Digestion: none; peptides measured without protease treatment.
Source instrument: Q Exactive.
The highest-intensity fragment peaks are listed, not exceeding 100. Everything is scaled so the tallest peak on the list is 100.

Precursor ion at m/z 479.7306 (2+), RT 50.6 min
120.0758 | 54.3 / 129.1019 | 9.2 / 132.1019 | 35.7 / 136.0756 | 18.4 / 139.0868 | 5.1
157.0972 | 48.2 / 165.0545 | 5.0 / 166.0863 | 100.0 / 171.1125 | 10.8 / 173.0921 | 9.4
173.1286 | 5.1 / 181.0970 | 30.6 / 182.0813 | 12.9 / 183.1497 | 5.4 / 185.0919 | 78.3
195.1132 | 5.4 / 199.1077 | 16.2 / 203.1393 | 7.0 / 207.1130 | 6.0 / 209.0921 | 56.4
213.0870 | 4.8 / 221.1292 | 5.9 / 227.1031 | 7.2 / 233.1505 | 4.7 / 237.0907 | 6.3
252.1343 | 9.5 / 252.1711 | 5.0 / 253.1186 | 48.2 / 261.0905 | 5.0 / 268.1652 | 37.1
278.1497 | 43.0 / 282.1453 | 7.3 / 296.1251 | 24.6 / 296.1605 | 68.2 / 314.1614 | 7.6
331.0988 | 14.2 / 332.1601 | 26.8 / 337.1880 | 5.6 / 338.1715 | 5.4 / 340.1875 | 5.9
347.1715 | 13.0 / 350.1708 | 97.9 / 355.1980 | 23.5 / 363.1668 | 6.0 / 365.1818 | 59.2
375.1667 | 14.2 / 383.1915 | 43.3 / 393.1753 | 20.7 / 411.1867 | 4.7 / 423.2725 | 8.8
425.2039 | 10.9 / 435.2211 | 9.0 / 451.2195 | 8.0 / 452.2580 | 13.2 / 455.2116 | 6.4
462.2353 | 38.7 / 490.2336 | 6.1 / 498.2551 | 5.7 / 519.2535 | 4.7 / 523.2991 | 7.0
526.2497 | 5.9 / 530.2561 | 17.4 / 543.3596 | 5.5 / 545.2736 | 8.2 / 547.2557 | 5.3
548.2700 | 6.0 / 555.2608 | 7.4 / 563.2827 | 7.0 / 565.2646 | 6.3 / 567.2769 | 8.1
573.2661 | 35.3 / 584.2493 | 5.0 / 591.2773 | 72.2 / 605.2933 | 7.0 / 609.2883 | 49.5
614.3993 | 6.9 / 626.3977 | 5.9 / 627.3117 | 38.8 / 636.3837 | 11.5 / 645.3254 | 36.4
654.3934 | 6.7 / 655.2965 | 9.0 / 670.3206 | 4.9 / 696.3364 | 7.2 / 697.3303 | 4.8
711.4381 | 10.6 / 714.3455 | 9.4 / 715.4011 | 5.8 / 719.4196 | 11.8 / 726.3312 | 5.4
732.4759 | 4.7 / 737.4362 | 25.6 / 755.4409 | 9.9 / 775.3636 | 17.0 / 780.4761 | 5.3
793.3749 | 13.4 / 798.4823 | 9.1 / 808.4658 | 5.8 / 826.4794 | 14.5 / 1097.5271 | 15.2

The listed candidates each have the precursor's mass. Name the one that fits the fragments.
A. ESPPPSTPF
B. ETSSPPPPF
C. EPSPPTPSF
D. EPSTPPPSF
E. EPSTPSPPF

It is C, EPSPPTPSF. Matched b and y ions: 6 for A, 2 for B, 10 for C, 7 for D and 4 for E.

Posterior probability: 0.99
Matched peaks: 166.0863 (y1), 199.1077 (a2), 209.0921 (b2-H2O), 227.1031 (b2), 253.1186 (y2), 278.1497 (internal-PPT-H2O), 282.1453 (internal-PSP), 296.1251 (b3-H2O), 296.1605 (internal-PPT), 332.1601 (y3-H2O), 350.1708 (y3), 383.1915 (a4), 393.1753 (b4-H2O), 411.1867 (b4), 451.2195 (y4), 490.2336 (b5-H2O), 530.2561 (y5-H2O), 548.2700 (y5), 591.2773 (b6-H2O), 609.2883 (b6), 627.3117 (y6-H2O), 645.3254 (y6), 714.3455 (y7-H2O), 775.3636 (b8-H2O), 793.3749 (b8)